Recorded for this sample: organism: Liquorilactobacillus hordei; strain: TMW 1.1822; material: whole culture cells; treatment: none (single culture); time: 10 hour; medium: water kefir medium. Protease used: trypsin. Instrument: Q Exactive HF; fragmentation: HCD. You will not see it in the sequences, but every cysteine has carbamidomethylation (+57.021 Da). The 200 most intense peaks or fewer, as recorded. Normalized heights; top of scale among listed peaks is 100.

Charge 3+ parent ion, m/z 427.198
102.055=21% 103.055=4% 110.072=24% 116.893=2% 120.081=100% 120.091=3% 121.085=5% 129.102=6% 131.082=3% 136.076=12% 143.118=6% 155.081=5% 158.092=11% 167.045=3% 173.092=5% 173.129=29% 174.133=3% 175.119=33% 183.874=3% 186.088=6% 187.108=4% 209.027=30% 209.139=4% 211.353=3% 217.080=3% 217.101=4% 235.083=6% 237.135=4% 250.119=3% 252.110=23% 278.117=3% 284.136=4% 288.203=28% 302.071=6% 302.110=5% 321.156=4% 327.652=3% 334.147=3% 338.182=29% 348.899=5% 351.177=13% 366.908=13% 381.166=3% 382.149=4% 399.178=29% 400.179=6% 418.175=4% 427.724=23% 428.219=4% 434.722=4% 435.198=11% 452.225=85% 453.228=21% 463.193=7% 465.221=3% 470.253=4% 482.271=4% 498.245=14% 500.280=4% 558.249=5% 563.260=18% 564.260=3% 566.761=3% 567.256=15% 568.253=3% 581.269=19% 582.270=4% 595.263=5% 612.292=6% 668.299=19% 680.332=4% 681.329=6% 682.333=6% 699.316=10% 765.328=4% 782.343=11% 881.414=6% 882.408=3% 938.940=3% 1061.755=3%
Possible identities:
* FNHVNSENYR (prob. 0.99)
Bonds covered: 8 of 9
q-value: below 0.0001
Protein's organism: Liquorilactobacillus hordei
Order not fixed by the main ion series: N2-H3
Ions assigned:
102.055  imm E
110.072  imm H
120.081  imm F
121.085  imm F+i
136.076  imm Y
158.092  y1-NH3
175.119  y1
209.139  internal HV-CO
237.135  internal HV
252.110  internal NH
321.156  y2-NH3
338.182  y2
351.177  internal NHV
381.166  b3-H2O
382.149  b3-NH3
399.178  b3
400.179  b3+i
435.198  y3-NH3
452.225  y3
453.228  y3+i
463.193  b8-NH3²⁺
465.221  internal NHVN
470.253  a4
498.245  b4
558.249  y9-NH3²⁺
563.260  y4-H2O
564.260  y4-H2O+i
566.761  y9²⁺
581.269  y4
582.270  y4+i
595.263  b5-NH3
612.292  b5
668.299  y5
699.316  b6
782.343  y6
881.414  y7